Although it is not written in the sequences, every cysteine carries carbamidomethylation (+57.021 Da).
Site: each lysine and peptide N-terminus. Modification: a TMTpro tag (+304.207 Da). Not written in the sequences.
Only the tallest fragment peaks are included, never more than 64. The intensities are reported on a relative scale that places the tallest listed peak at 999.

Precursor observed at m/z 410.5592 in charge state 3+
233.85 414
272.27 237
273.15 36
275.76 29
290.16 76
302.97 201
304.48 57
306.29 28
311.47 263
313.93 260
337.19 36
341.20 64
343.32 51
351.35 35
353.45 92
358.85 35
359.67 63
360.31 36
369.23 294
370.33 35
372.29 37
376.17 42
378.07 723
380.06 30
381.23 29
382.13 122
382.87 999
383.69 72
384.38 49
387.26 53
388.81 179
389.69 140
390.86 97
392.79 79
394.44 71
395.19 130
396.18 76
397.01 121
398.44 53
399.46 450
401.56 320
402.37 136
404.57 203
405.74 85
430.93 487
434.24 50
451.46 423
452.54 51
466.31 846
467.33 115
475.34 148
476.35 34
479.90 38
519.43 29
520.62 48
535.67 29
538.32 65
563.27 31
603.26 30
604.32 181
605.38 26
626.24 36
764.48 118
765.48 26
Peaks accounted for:
233.85	y4++
272.27	y2
313.93	y5++
369.23	y3
370.33	y3 13C
378.07	y6++
382.87	b4++
404.57	precursor-H2O+++
466.31	y4
467.33	y4 13C
475.34	b2
476.35	b2 13C
604.32	b3
605.38	b3 13C
626.24	y5
764.48	b4
765.48	b4 13C
Top candidate: AVECPPPR 99%
Bond coverage: 5 of 7; Organism: Homo sapiens

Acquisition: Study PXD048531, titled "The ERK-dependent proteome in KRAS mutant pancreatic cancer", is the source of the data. Origin (species): Homo sapiens. Recorded for this sample: material: cultured cells; health: pancreatic ductal adenocarcinoma (KRAS mutant); extract: total peptides (global proteome); multiplexed conditions: SCH772984 1 uM vs vehicle (DMSO), 1 h and 24 h; fraction: 8. Proteins were proteolysed with trypsin. MS2 spectra: CID, acquired on Orbitrap Fusion Lumos. Expect fragment mass errors of up to 0.5 m/z.